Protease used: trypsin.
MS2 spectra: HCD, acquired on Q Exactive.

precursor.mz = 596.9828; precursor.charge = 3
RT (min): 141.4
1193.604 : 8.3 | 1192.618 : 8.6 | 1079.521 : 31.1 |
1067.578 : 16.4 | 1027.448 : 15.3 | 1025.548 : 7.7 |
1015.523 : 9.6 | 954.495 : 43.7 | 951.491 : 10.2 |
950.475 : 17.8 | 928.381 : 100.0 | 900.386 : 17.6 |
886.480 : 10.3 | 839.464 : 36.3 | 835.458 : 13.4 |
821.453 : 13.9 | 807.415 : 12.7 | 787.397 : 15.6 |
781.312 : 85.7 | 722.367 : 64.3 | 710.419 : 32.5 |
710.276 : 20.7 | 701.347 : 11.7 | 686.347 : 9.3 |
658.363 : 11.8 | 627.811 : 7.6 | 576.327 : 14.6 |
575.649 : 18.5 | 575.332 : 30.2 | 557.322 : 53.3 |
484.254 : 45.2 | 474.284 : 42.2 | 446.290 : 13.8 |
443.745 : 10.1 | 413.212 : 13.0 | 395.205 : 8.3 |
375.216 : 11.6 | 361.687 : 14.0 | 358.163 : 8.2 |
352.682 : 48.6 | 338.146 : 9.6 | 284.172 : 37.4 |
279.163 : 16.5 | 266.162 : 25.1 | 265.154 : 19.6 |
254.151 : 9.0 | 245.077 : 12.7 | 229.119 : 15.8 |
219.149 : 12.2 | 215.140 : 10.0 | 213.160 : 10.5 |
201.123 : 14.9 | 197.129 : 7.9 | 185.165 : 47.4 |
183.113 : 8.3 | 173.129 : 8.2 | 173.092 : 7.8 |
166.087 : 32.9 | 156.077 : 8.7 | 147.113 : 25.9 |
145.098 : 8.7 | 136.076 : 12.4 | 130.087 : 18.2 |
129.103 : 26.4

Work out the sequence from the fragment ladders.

The precursor has m/z 596.9828 and charge 3+, which gives a neutral mass of 1787.927 Da.

y ladder as read from the C-terminus, with water plus a proton (19.018) as the base:
y1 147.113: +128.095 = K
y2 284.172: +137.059 = H
y3 413.212: +129.040 = E
y4 484.254: +71.042 = A
y6 710.419: +226.165 = a mass that would fit L/I + L/I
y7 839.464: +129.045 = E
y8 954.495: +115.031 = D
y9 1067.578: +113.083 = L/I
The last y ion falls 721.36 short of MH+, which corresponds to a gap, left open

With a proton (1.007) as the starting point, the b ladder from the N-terminus reads:
b? 375.216: +374.209 = a gap, left open
b? 474.284: +99.068 = V
b? 575.332: +101.048 = T
b? 722.367: +147.035 = M(+15.99)
b? 835.458: +113.091 = L/I
b? 950.475: +115.017 = D
b? 1079.521: +129.046 = E
b? 1192.618: +113.097 = L/I

Between the cleavages of b 1192.618 and y 484.254, by the precursor mass: 113.07 = L/I

So far the sequence reads <374.209>VTM[Oxidation]LDELLAEHK, with masses in place of the unread parts. Read L as L or I.

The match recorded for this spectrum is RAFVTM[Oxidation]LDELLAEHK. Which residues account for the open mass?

Gap 374.209 -> RAF (374.207)
The whole peptide comes to 1787.924 Da, against 1787.927 measured.

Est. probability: 99%
Interpreted peaks:
| m/z | ion |
|---|---|
| 129.103 | y(1)-H2O |
| 130.087 | y(1)-NH3 |
| 147.113 | y(1) |
| 173.129 | internal VT-CO |
| 183.113 | internal VT-H2O |
| 201.123 | internal VT |
| 229.119 | internal LD |
| 245.077 | internal DE |
| 266.162 | y(2)-H2O |
| 279.163 | b(5)-H2O 2+ |
| 284.172 | y(2) |
| 338.146 | internal AEH |
| 352.682 | b(6)-H2O 2+ |
| 358.163 | internal LDE |
| 361.687 | b(6) 2+ |
| 375.216 | b(3) |
| 395.205 | y(3)-H2O |
| 413.212 | y(3) |
| 446.290 | a(4) |
| 474.284 | b(4) |
| 484.254 | y(4) |
| 557.322 | b(5)-H2O |
| 575.332 | b(5) |
| 575.649 | precursor-CH4SO 3+ |
| 710.419 | y(6) |
| 722.367 | b(6) |
| 821.453 | y(7)-H2O |
| 835.458 | b(7) |
| 839.464 | y(7) |
| 886.480 | b(8)-CH4SO |
| 950.475 | b(8) |
| 954.495 | y(8) |
| 1015.523 | b(9)-CH4SO |
| 1067.578 | y(9) |
| 1079.521 | b(9) |
| 1192.618 | b(10) |